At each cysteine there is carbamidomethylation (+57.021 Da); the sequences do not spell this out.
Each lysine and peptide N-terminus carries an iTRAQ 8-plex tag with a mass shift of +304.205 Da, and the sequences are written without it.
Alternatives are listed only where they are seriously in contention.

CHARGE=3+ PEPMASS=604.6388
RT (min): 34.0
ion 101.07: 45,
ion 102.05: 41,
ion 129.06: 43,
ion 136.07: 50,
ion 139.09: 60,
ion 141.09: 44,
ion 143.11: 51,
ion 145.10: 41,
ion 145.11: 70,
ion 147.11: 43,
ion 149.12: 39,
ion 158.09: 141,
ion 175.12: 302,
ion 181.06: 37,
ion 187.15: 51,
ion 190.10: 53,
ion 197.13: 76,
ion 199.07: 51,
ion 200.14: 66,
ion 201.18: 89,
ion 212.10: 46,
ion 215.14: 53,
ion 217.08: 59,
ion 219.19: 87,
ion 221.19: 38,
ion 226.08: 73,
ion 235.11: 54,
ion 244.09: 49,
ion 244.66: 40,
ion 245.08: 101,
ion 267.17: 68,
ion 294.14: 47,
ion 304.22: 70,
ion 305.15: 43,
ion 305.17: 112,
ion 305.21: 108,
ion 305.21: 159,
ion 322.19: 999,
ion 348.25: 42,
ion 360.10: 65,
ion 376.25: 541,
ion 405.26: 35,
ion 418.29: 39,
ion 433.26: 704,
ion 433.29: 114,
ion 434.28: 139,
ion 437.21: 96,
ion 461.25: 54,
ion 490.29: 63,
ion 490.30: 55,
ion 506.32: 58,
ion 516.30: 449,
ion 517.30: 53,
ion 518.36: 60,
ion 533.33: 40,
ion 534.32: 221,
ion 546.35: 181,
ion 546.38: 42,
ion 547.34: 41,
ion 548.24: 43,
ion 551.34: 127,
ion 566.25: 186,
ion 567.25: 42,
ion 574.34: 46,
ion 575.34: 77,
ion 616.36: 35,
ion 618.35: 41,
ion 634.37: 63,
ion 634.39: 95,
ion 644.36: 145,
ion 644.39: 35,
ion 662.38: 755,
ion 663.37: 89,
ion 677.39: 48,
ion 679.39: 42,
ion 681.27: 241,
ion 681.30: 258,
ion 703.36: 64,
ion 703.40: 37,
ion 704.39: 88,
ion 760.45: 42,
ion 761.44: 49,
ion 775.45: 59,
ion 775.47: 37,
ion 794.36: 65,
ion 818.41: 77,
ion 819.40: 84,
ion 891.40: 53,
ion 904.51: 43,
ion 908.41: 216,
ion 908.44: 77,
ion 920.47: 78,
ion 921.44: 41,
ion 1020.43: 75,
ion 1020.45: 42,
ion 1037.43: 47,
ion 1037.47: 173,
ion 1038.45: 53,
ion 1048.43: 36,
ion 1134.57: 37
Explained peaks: {"102.05": "imm E", "158.09": "y1-NH3", "175.12": "y1", "226.08": "internal EN-H2O", "244.09": "internal EN", "245.08": "internal DE", "305.17": "y2-NH3", "305.21": "whole tag", "322.19": "y2", "360.10": "internal DED", "376.25": "b1", "433.26": "b2", "437.21": "y3", "506.32": "a3", "516.30": "b3-H2O", "534.32": "b3", "548.24": "y4-H2O", "566.25": "y4", "644.36": "b4-H2O", "662.38": "b4", "681.30": "y5", "775.45": "b5", "794.36": "y6", "891.40": "y7-NH3", "904.51": "b6", "908.41": "y7", "1020.43": "y8-NH3", "1037.47": "y8"}
Possible sequences:
* AGTQIENIDEDFR (almost certain, 99%)
Modifications: only the fixed ones | Molecular formula: C70[13C]7H122N21[15N]O28 | Share of listed intensity explained: 58% | Cleavages seen: 12 of 12 | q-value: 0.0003 | From protein: Actinin alpha 4 (ACTN4, A0ABI8AA22) | Species: Felis catus | Precursor neutral mass: 1810.895 Da | Order not fixed by the main ion series: none

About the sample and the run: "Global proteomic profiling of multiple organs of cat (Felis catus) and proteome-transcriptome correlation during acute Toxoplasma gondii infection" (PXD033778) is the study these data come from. Origin (species): Felis catus. Experimental condition: time: 7 days post-infection. Digested with trypsin. The peptides were measured on TripleTOF 5600.